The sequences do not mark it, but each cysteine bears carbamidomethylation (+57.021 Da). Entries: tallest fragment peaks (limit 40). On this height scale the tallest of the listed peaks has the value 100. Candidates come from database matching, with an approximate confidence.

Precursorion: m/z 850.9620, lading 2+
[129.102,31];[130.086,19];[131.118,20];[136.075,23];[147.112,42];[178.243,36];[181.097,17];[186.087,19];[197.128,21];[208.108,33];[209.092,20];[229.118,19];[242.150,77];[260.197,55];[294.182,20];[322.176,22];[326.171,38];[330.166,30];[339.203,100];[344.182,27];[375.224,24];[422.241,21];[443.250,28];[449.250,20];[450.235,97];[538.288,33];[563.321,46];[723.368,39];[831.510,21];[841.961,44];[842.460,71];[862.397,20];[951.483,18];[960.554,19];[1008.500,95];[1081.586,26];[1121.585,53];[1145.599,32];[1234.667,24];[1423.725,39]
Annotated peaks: 339.203: b_3; 450.235: b_4-NH3; 1008.500: y_9; 242.150: internal-LQ; 842.460: prec-H2O^2 iso1; 260.197: y_2; 1121.585: y_10; 563.321: b_5-NH3; 841.961: prec-H2O^2; 147.112: y_1; 1423.725: b_13-H2O; 723.368: y_6; 208.108: b_2-H2O; 538.288: y_4; 129.102: y_1-H2O; 375.224: y_3; 1234.667: y_11; 136.075: immonium Y; 322.176: b_3-NH3; 831.510: b_8-H2O; 209.092: b_2-NH3; 449.250: b_4-H2O; 229.118: internal-VE; 130.086: y_1-NH3; 186.087: internal-GQ; 960.554: b_9-H2O; 951.483: y_8
ID: QPLQLLGVEGQYDIK, 99%
Bond coverage: 10 of 14 | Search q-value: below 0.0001 | Protein: Small ribosomal subunit protein uS9 (rpsI, A0A1P8JMN2) | Residues: 48-62 | Measured neutral mass: 1699.909 Da

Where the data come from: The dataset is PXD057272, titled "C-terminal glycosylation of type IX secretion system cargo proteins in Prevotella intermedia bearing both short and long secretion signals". Biological source: Prevotella intermedia ATCC 25611 = DSM 20706. Sample details: strain: ATCC 25611; medium: brain-heart infusion and tryptic soy broth with hemin, vitamin K and cysteine; time: 24 h growth. Digested with trypsin. Source instrument: Orbitrap Fusion Lumos.